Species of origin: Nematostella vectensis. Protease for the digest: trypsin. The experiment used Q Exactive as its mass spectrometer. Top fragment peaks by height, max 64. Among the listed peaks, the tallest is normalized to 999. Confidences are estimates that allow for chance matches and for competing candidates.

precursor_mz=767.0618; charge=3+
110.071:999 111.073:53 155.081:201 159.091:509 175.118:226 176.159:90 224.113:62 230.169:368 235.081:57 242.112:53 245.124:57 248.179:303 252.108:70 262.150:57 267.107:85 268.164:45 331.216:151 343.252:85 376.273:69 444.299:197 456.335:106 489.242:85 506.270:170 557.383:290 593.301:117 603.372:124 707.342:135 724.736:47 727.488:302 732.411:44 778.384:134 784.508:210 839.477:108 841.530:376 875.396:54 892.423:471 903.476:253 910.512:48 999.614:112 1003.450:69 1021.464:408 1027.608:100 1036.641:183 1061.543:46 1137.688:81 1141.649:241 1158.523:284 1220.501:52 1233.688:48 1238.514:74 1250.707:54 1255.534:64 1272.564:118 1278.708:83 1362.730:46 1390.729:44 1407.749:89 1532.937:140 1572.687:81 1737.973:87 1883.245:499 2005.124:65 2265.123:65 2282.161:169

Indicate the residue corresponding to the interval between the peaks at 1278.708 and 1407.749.
For a gap of 129.041, the match is glutamate (E), with residue mass 129.043.

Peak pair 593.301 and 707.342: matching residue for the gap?
The peaks are 114.041 apart, matching asparagine (N) with residue mass 114.043.

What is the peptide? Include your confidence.
1. [TMT6plex]-TLLAVGGWNHENANSPFSR (99%)

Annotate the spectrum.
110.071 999 immonium H
111.073 53 immonium H iso1
155.081 201 ?
159.091 509 immonium W
175.118 226 y1
176.159 90 ?
224.113 62 internal NH-CO
230.169 368 whole tag
235.081 57 ?
242.112 53 ?
245.124 57 y2-NH3
248.179 303 ?
252.108 70 internal NH
262.150 57 y2
267.107 85 internal HE
268.164 45 ?
331.216 151 b1
343.252 85 ?
376.273 69 ?
444.299 197 b2
456.335 106 ?
489.242 85 y4-NH3
506.270 170 y4
557.383 290 b3
593.301 117 y5
603.372 124 ?
707.342 135 y6
724.736 47 ?
727.488 302 b5
732.411 44 ?
778.384 134 y7
784.508 210 b6
839.477 108 ?
841.530 376 b7
875.396 54 y8-NH3
892.423 471 y8
903.476 253 ?
910.512 48 ?
999.614 112 a8
1003.450 69 y9-H2O
1021.464 408 y9
1027.608 100 b8
1036.641 183 ?
1061.543 46 ?
1137.688 81 ?
1141.649 241 b9
1158.523 284 y10
1220.501 52 ?
1233.688 48 ?
1238.514 74 ?
1250.707 54 a10
1255.534 64 y11-NH3
1272.564 118 y11
1278.708 83 b10
1362.730 46 ?
1390.729 44 b11-NH3
1407.749 89 b11
1532.937 140 ?
1572.687 81 y14
1737.973 87 ?
1883.245 499 ?
2005.124 65 ?
2265.123 65 ?
2282.161 169 ?